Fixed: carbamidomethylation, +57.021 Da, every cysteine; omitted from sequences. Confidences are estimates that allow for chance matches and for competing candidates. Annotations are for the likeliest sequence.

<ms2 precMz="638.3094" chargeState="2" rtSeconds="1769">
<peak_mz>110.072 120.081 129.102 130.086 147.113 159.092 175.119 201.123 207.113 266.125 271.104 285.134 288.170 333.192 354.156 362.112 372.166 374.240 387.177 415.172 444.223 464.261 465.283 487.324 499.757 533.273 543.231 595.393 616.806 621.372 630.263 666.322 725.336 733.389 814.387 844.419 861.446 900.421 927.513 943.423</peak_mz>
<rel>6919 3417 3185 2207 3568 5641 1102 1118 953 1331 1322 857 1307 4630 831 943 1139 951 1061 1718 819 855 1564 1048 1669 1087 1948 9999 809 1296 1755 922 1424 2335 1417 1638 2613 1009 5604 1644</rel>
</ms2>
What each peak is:
| m/z | ion |
|---|---|
| 147.113 | y1 +K |
| 333.192 | y2 +W |
| 533.273 | y4 +AE |
| 733.389 | y6 +SL |
| 861.446 | y7 +Q |
| 499.757 | y8^2 +H |
| 415.172 | b3 +[+43.0058]-SFH |
| 543.231 | b4 +Q |
| 630.263 | b5 +S |
| 814.387 | b7 +LA |
| 943.423 | b8 +E |
| 129.102 | y1-18 |
| 130.086 | y1-17 |
| 444.223 | y3-18 |
| 844.419 | y7-17 |
| 725.336 | b6-18 |
| 387.177 | a3 |
| 201.123 | internal SL |
| 266.125 | internal HQ |
| 285.134 | internal FH |
| 110.072 | imm H |
| 120.081 | imm F |
| 159.092 | imm W |
Best match: [+43.0058]-SFHQSLAEWK 85%
Mods: carbamylation on the N-terminus
Chemical formula: C58H82N16O17
Mass error: -0.1 ppm
Bond coverage: 8 of 9
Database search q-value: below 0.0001
Organism: Mus musculus
Order taken from the database: S1-F2

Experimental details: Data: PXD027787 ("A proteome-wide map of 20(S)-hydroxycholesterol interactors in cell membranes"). Taxon: Mus musculus. Conditions of this sample: strain: NIH3T3; material: cell lysate; extract: biotinylated 20(S)-hydroxycholesterol probe pulldown. Peptides were produced with trypsin as the protease. Fragmentation | HCD.